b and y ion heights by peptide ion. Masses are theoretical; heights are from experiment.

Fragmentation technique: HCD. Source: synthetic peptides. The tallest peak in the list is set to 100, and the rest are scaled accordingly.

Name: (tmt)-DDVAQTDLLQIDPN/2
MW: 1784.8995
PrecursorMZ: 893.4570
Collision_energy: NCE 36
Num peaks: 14
133.061 9 y1+
230.114 100 y2+
345.140 24 y3+
345.197 9 b1+
460.224 21 b2+
559.292 22 b3+
630.330 27 b4+
758.388 25 b5+
859.436 7 b6+
974.463 59 b7+
1087.547 30 b8+
1200.631 12 b9+
1328.690 7 b10+
1556.801 2 b12+

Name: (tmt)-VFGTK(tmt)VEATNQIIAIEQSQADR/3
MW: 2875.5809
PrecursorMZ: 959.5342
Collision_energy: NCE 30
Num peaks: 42
175.119 31 y1+
290.146 1 y2+
329.239 21 b1+
361.183 4 y3+
476.307 8 b2+
489.242 4 y4+
496.321 10 b5++
533.328 3 b3+
545.855 10 b6++
576.274 7 y5+
610.376 33 b7++
634.376 2 b4+
645.895 20 b8++
696.419 21 b9++
704.332 17 y6+
753.440 29 b10++
817.469 100 b11++
833.375 28 y7+
874.011 88 b12++
930.553 57 b13++
946.459 29 y8+
966.072 46 b14++
1017.496 60 y9+
1022.614 14 b15++
1087.135 9 b16++
1130.580 66 y10+
1151.165 4 b17++
1172.637 2 y19++
1194.681 2 b18++
1201.148 9 y20++
1243.664 24 y11+
1258.710 2 b19++
1274.682 21 y21++
1290.782 4 b8+
1351.742 15 b21++
1371.723 7 y12+
1391.830 3 b9+
1485.766 8 y13+
1586.813 6 y14+
1633.931 2 b11+
1657.850 6 y15+
1786.893 2 y16+

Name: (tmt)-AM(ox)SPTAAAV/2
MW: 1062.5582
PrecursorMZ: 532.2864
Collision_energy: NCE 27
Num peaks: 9
118.086 20 y1+
189.123 66 y2+
260.160 11 y3+
448.243 3 b2+
535.275 11 b3+
733.375 31 b5+
804.412 74 b6+
875.449 100 b7+
946.487 26 b8+

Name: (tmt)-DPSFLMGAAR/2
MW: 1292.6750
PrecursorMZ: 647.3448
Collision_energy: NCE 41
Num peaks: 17
175.119 41 y1+
246.156 4 y2+
317.193 2 y3+
345.197 55 b1+
374.215 7 y4+
442.250 1 b2+
505.255 6 y5+
529.282 10 b3+
618.339 5 y6+
765.408 5 y7+
789.434 23 b5+
852.440 5 y8+
920.475 5 b6+
949.492 100 y9+
977.496 9 b7+
1048.533 4 b8+
1119.571 2 b9+

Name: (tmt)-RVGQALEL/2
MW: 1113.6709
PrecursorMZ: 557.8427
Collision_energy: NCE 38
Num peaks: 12
132.102 15 y1+
261.145 6 y2+
335.714 17 b4++
371.232 56 b5++
386.271 7 b1+
427.774 57 b6++
492.295 100 b7++
542.361 8 b3+
670.420 9 b4+
741.457 24 b5+
854.541 12 b6+
983.584 8 b7+

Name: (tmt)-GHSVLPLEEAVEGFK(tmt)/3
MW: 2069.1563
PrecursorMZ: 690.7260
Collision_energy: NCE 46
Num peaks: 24
212.629 10 b2++
256.145 29 b3++
287.192 11 b1+
305.679 33 b4++
362.221 36 b5++
376.276 49 y1+
410.748 16 b6++
424.251 33 b2+
467.290 7 b7++
511.283 84 b3+
523.344 19 y2+
531.811 3 b8++
580.366 56 y3+
596.332 1 b9++
610.351 100 b4+
709.408 32 y4+
723.435 92 b5+
808.477 10 y5+
820.488 2 b6+
879.514 4 y6+
933.572 3 b7+
1008.556 1 y7+
1062.615 2 b8+
1137.599 1 y8+